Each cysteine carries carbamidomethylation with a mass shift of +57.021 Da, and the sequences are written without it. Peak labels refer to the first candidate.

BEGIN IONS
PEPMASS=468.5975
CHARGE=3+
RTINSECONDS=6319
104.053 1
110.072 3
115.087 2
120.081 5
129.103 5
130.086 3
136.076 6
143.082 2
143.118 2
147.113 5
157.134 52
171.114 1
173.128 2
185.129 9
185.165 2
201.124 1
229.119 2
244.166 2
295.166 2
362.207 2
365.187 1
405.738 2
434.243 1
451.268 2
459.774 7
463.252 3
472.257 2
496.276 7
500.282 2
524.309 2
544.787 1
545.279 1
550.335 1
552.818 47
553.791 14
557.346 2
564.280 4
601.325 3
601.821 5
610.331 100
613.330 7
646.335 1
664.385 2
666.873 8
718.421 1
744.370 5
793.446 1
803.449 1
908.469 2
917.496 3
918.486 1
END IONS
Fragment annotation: y2 +YL at 295.166, y3 +R at 451.268, y4 +V at 550.335, y5 +N at 664.385, y8 2+ +LNR at 524.309, y9 2+ +G at 552.818, y10 2+ +D at 610.331, y11 2+ +I at 666.873, b2 +AI at 185.129, y3-NH3 at 434.243, y6-NH3 at 803.449, y7-NH3 at 917.496, y10-H2O 2+ at 601.325, y10-NH3 2+ at 601.821, a2 at 157.134, internal-GL-CO at 143.118, internal-GL at 171.114, internal-ID-CO at 201.124, internal-ID at 229.119, immonium Y at 136.076
Peptide candidates:
* AIDGLNRNVRYL: very strong
Elemental formula: C61H102N20O18 | Calculated monoisotopic mass: 1402.7681 Da | Error: +1.8 ppm | Matched intensity: 72%

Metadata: The sample was sourced from Homo sapiens. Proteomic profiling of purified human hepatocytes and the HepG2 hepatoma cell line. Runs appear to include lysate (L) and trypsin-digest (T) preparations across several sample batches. Note that fragmentation was by HCD.